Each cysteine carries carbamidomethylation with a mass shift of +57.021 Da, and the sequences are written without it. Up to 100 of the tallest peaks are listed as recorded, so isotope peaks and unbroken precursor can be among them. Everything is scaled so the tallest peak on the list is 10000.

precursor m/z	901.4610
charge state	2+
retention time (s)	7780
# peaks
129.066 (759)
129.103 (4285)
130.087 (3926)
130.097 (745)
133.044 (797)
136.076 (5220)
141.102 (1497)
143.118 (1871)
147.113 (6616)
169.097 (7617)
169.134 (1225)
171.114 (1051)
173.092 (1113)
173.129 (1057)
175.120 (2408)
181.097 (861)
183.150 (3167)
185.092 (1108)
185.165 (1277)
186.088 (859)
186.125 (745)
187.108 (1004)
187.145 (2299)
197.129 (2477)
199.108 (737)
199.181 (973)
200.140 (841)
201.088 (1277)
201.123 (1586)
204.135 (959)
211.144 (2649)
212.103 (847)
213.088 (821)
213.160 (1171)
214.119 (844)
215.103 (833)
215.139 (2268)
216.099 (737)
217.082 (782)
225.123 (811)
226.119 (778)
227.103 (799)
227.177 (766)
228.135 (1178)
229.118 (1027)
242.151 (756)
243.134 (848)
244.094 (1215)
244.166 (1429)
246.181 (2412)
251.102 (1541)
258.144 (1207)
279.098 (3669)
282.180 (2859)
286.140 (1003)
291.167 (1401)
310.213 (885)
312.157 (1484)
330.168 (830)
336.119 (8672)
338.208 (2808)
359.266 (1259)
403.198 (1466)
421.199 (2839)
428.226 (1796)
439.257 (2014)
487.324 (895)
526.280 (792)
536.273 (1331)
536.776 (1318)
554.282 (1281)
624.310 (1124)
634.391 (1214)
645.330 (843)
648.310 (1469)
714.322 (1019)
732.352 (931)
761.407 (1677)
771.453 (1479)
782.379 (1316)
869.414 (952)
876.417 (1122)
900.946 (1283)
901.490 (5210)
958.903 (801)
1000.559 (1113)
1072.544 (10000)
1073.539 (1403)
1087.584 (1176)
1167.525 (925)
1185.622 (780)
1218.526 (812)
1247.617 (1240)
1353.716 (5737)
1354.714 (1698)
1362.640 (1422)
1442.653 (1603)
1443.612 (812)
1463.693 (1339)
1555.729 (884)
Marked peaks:
147.113	y1
204.135	y2
291.167	y3
428.226	y4
648.310	y6
876.417	y8
1072.544	y10
1185.622	y11
1353.716	y13
279.098	b2
336.119	b3
129.103	y1-18
130.087	y1-17
186.125	y2-18
187.108	y2-17
251.102	a2
282.180	internal-IPA
286.140	internal-N(deam)GI
310.213	internal-IPV
312.157	internal-PVD
136.076	imm. Y
1073.539	y10 M+1
1354.714	y13 M+1
Suggested sequence: YN(deam)GIPAIPVDIGYHSGK
Est. probability: 0.98
Molecular formula: C83H124N20O25
Precursor mass error: +1.6 ppm
Cleavages seen: 11 of 16
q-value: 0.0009
Protein: HIG1 domain-containing protein (CELE_M05D6.5, Q21524)
Protein positions: 45-61
Species: Caenorhabditis elegans
Observed mass: 1800.907 Da
Stretches of unproven order: Y1-N2, P5-A6, P8-V9, D10-I11, G12-Y13

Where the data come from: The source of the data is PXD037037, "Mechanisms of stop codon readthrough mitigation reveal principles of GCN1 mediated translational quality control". Species listed for the study: Caenorhabditis elegans and Homo sapiens. Protease used: trypsin. Measured on Q Exactive HF (HCD).